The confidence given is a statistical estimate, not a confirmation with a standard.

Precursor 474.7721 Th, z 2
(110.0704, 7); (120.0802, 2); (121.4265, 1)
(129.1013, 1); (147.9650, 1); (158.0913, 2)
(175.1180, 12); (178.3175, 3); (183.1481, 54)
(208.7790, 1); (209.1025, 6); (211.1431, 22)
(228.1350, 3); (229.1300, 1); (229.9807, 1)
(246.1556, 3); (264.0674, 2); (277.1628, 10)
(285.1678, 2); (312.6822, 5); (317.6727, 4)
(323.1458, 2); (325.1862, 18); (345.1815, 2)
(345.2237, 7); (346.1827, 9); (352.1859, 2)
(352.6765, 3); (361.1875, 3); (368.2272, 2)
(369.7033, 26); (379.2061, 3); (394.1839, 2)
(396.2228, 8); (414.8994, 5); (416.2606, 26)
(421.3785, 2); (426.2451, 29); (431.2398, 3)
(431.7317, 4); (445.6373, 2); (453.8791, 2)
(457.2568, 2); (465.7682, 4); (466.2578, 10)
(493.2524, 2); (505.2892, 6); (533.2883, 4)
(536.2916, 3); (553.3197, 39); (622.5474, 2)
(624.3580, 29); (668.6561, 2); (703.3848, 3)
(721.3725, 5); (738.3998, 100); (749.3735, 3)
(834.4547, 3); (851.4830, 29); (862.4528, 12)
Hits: {"PLNAHAVAR": "confident"}
PTMs: none; Monoisotopic mass: 947.5301 Da; Error: -0.5 ppm; Bond coverage: 8 of 8; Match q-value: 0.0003; Protein match: ATP-dependent RNA helicase (FGENESH: predicted gene_7.208, A0A0K3CH85); Species: Rhodotorula toruloides; Neutral mass: 947.530 Da
Identified fragments: 110.0704 (H immonium), 158.0913 (y1-NH3), 175.1180 (y1), 183.1481 (a2), 209.1025 (int AH), 211.1431 (b2), 228.1350 (int LN), 229.1300 (y2-NH3), 246.1556 (y2), 277.1628 (y5(2+)), 312.6822 (y6(2+)), 323.1458 (int NAH), 325.1862 (b3), 345.2237 (y3), 361.1875 (y7-NH3(2+)), 368.2272 (a4), 369.7033 (y7(2+)), 379.2061 (b8-NH3(2+)), 394.1839 (int NAHA), 396.2228 (b4), 416.2606 (y4), 426.2451 (y8(2+)), 465.7682 (p-H2O(2+)), 466.2578 (p-NH3(2+)), 536.2916 (y5-NH3), 553.3197 (y5), 624.3580 (y6), 703.3848 (b7), 721.3725 (y7-NH3), 738.3998 (y7), 834.4547 (y8-NH3), 851.4830 (y8)

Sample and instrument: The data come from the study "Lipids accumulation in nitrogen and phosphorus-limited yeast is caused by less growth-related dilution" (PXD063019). The study covers Yarrowia lipolytica and Rhodotorula toruloides. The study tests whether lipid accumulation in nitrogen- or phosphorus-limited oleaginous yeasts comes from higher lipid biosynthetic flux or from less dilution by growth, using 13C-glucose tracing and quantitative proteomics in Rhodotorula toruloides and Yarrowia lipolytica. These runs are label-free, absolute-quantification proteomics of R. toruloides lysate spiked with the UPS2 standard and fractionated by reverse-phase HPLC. Experimental condition: strain: IFO0880; material: cells; method: label-free data-dependent acquisition, Orbitrap Fusion Lumos. Proteins were digested with trypsin. MS/MS fragmentation: HCD.